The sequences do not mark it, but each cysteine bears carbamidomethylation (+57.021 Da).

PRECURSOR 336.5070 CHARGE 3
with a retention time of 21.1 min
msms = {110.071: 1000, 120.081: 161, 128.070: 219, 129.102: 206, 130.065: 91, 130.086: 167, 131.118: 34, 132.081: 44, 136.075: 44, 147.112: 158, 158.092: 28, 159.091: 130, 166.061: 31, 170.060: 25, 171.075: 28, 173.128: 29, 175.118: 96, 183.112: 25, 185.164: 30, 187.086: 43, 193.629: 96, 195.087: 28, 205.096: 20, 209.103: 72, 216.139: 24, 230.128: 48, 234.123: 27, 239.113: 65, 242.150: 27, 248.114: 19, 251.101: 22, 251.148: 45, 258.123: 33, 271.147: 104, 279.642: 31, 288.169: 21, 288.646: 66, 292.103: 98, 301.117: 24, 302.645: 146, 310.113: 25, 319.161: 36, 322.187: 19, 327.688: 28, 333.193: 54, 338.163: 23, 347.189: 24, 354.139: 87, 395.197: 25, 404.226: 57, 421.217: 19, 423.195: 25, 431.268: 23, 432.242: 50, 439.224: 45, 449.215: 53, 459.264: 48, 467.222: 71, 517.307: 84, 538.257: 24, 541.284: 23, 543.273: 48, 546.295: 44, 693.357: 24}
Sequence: HTDLHAWK
Estimated probability: 99%
Could also be: none found
Elemental formula: C46H66N14O12 | Monoisotopic mass: 1006.4985 Da | Mass error: +0.7 ppm | Cleavages seen: 6 of 7 | Cleavage: one end was not made by the enzyme | Order not shown by the fragments: H1-T2
Fragment assignments: 110.07 [H immonium]; 129.10 [y1-H2O]; 130.09 [y1-NH3]; 147.11 [y1]; 302.65 [b5++]; 159.09 [W immonium]; 271.15 [y4++]; 354.14 [b3]; 209.10 [internal-HA]; 467.22 [b4]; 239.11 [b2]; 404.23 [y3]; 333.19 [y2]; 449.22 [b4-H2O]; 230.13 [internal-AW-CO]; 251.15 [internal-LH]; 258.12 [internal-AW]; 327.69 [y5++]; 541.28 [y4]; 338.16 [b6++]; 322.19 [internal-LHA]

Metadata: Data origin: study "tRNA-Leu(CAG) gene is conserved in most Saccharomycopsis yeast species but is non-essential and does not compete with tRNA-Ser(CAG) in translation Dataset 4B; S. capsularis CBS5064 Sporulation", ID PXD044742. Biological source: Saccharomycopsis capsularis. Proteolytic enzyme: trypsin. Setup: Q Exactive, HCD.